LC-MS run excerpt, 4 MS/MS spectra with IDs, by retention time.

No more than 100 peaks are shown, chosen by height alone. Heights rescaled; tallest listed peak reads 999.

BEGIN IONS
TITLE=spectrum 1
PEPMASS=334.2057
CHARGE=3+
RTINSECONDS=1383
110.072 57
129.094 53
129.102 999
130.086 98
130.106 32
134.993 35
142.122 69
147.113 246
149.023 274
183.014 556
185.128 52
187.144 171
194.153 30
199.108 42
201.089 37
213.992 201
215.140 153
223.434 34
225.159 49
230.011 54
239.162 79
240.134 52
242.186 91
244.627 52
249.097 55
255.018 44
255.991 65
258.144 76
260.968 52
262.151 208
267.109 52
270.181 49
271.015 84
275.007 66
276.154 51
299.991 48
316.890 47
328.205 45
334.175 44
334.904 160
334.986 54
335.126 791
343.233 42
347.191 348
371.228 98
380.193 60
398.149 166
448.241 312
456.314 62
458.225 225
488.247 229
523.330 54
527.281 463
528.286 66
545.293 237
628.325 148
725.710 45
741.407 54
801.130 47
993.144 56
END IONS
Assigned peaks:
147.113 y1
276.154 y2
347.191 y3
448.241 y4
545.293 y5
242.186 b2
456.314 b4
129.102 y1-H2O
130.086 y1-NH3
258.144 y2-H2O
527.281 y5-H2O
628.325 y6-H2O
741.407 y7-H2O
225.159 b2-NH3
328.205 parent-H2O+++
343.233 internal-KLT
130.106 y1-H2O isotope
528.286 y5-H2O isotope
Peptide call: IKLTPTAEK [confident]
PTMs: none | Neutral mass: 999.595 Da

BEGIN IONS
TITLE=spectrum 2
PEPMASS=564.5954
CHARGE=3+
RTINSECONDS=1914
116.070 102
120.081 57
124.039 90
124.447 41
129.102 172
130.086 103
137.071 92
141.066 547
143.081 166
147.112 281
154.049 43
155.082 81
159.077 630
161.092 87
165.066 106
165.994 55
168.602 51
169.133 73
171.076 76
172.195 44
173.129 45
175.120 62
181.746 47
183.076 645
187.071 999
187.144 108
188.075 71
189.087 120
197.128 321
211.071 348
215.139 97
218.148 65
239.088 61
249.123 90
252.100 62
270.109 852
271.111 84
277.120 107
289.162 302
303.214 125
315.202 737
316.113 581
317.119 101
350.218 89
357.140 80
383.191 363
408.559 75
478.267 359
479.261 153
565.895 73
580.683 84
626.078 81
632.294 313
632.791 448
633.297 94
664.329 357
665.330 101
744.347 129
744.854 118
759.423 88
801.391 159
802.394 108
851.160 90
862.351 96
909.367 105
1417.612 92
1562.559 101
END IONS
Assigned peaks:
147.112 y1
218.148 y2
315.202 y3
478.267 y4
664.329 y6
801.391 y7
632.294 y12++
129.102 y1-H2O
130.086 y1-NH3
211.071 b2-H2O
120.081 imm(F)
632.791 y12++ isotope
633.297 y12++ 2nd isotope
665.330 y6 isotope
802.394 y7 isotope
Peptide call: [Acetyl]-GETVSGGNFHGEYPAK [probable]
PTMs: acetylation on the N-terminus | Neutral mass: 1690.764 Da

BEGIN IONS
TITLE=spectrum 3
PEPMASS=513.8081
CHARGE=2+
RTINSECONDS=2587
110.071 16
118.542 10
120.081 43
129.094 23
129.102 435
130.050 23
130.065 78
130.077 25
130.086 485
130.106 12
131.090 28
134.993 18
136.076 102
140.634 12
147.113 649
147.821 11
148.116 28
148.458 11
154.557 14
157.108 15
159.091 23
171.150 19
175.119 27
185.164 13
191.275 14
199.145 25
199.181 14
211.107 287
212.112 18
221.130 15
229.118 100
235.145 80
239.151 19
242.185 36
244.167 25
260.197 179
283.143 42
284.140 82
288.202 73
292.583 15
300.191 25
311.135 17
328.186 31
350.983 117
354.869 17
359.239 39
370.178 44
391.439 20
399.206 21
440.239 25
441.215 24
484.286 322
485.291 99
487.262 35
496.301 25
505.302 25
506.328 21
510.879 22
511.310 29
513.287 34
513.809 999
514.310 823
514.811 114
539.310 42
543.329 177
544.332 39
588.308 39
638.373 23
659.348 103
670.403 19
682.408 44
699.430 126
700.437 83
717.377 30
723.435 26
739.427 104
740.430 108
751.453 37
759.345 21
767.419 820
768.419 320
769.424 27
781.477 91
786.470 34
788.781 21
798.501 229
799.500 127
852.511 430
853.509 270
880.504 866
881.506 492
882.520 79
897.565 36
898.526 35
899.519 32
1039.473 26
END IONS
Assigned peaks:
147.113 y1
260.197 y2
543.329 y4
699.430 y5
798.501 y6
897.565 y7
130.050 b1
229.118 b2
328.186 b3
484.286 b4
767.419 b6
880.504 b7
129.102 y1-H2O
130.086 y1-NH3
242.185 y2-H2O
682.408 y5-NH3
781.477 y6-NH3
211.107 b2-H2O
300.191 a3
739.427 a6
852.511 a7
513.809 parent++
171.150 internal-VV-CO
199.145 internal-VV
284.140 internal-PW
440.239 internal-RPW
539.310 internal-VRPW
159.091 imm(W)
131.090 y1-NH3 isotope
148.116 y1 isotope
212.112 b2-H2O isotope
485.291 b4 isotope
514.310 parent++ isotope
514.811 parent++ 2nd isotope
544.332 y4 isotope
700.437 y5 isotope
768.419 b6 isotope
769.424 b6 2nd isotope
799.500 y6 isotope
853.509 a7 isotope
881.506 b7 isotope
Peptide call: [Acetyl]-SVVRPWIK [confident]
PTMs: acetylation on the N-terminus | Neutral mass: 1025.602 Da

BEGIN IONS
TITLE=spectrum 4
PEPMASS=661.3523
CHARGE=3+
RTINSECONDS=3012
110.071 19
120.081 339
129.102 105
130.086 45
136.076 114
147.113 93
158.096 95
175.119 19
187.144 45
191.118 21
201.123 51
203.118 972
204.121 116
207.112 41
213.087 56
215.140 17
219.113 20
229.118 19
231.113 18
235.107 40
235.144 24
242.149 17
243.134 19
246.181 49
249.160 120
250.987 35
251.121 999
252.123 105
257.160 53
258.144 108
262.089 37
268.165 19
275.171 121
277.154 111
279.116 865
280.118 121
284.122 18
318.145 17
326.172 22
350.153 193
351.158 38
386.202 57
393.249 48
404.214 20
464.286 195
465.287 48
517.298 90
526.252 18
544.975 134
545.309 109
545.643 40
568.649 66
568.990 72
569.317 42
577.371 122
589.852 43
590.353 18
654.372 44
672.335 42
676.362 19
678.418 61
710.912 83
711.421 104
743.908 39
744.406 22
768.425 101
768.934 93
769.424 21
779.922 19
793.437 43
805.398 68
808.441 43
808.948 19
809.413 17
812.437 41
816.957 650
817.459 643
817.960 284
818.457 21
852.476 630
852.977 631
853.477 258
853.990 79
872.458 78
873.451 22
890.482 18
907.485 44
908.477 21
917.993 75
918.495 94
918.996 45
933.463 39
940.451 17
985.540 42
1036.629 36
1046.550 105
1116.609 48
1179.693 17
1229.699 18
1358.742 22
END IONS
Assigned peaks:
147.113 y1
275.171 y2
404.214 y3
517.298 y4
1036.629 y8
589.852 y10++
654.372 y11++
710.912 y12++
768.425 y13++
816.957 y14++
544.975 y14+++
852.476 y15++
568.649 y15+++
917.993 y16++
279.116 b2
350.153 b3
129.102 y1-H2O
130.086 y1-NH3
257.160 y2-H2O
258.144 y2-NH3
386.202 y3-H2O
808.441 y14-NH3++
251.121 a2
201.123 internal-DI-CO
213.087 internal-PD
215.140 internal-IE-CO
229.118 internal-DI
243.134 internal-IE
284.122 internal-APD
326.172 internal-PDI
526.252 internal-PDIEA
110.071 imm(H)
120.081 imm(F)
252.123 a2 isotope
280.118 b2 isotope
351.158 b3 isotope
545.309 y14+++ isotope
545.643 y14+++ 2nd isotope
590.353 y10++ isotope
768.934 y13++ isotope
808.948 y14-NH3++ isotope
817.459 y14++ isotope
817.960 y14++ 2nd isotope
818.457 y14++ 3rd isotope
852.977 y15++ isotope
853.477 y15++ 2nd isotope
918.495 y16++ isotope
918.996 y16++ 2nd isotope
Peptide call: FMAPDIEAAHRLLLEQK [confident]
PTMs: none | Neutral mass: 1981.035 Da

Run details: Material from Homo sapiens was analysed. Digestion protease: trypsin. Fragmented using HCD.